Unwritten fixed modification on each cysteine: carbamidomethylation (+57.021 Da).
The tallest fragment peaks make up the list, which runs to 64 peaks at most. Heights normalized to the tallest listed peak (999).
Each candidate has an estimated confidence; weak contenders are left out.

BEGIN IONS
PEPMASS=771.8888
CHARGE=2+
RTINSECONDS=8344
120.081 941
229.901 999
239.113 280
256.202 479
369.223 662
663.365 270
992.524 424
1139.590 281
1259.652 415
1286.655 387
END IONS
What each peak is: 120.08 [imm F]; 369.22 [y3]; 992.52 [y8]; 1286.66 [y10]; 1139.59 [y9]; 239.11 [b2-H2O]; 663.37 [y5]
Sequence: QQFFSLEFFPPR [0.90]
Modified residues: none
Formula: C76H103N17O18
Theoretical neutral mass: 1541.7667 Da
Backbone bonds with an ion: 5 of 11
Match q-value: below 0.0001

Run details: This sample is of Caenorhabditis elegans origin. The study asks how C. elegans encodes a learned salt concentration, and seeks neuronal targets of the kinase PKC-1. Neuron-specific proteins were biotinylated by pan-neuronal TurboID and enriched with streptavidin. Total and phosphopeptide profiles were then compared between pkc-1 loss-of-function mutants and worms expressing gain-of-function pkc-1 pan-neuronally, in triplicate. Recorded for this sample: material: whole animals, neuronal proteins labelled by TurboID; genotype: pan-neuronal pkc-1(A160E) gain of function; pan-neuronal TurboID; time: young adult; extract: streptavidin-enriched proteins, total peptides. The digestion used trypsin. Fragmentation by HCD; spectra measured on Q Exactive HF.